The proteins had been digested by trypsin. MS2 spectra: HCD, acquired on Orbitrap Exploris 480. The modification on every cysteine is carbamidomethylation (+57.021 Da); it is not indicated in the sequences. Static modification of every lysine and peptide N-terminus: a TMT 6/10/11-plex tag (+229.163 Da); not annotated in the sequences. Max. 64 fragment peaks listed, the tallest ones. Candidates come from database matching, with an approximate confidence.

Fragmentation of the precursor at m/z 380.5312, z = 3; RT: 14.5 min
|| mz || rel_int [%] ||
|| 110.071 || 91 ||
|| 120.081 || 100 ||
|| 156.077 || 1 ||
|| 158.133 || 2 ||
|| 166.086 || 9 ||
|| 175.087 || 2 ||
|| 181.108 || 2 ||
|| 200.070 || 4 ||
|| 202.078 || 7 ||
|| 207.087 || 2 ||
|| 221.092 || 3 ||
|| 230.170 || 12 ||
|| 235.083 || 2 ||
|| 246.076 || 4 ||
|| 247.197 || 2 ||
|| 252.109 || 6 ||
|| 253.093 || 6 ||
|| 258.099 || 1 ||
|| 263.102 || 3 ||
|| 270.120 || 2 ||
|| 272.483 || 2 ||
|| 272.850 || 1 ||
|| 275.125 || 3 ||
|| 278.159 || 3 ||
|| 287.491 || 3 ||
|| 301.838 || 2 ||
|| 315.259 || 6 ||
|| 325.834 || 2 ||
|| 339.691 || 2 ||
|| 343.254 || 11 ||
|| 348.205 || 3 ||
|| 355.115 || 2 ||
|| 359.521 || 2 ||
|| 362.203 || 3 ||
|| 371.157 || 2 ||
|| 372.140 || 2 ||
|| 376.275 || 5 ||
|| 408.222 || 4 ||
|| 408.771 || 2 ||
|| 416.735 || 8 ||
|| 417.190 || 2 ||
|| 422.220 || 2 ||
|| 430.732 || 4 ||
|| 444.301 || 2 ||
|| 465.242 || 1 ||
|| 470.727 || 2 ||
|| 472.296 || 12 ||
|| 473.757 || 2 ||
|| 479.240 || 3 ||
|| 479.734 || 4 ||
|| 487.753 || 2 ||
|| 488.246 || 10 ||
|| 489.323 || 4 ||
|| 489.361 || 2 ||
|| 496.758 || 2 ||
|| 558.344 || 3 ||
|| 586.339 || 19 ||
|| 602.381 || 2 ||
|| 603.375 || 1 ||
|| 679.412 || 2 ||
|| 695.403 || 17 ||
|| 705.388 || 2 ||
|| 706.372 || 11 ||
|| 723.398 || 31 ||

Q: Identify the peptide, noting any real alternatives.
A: IENHHNF
Certainty: 95%

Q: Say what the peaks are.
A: 110.071 (H immonium) | 120.081 (F immonium) | 166.086 (y1) | 230.170 (cleaved tag) | 252.109 (int. NH) | 263.102 (y2-NH3) | 275.125 (int. HH) | 315.259 (a1) | 343.254 (b1) | 362.203 (b4(2+)) | 417.190 (y3) | 422.220 (b5-NH3(2+)) | 430.732 (b5(2+)) | 444.301 (a2) | 472.296 (b2) | 479.240 (b6-NH3(2+)) | 487.753 (b6(2+)) | 558.344 (a3) | 586.339 (b3) | 695.403 (a4) | 705.388 (b4-H2O) | 706.372 (b4-NH3) | 723.398 (b4)

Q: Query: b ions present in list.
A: b1, b2, b3, b4, b5 and b6.

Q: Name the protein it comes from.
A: 3'-phosphate/5'-hydroxy nucleic acid ligase (EG352_13880, A0AAD1DWZ7, Chryseobacterium indologenes), residues 331 to 337 (shared; other genes: 5).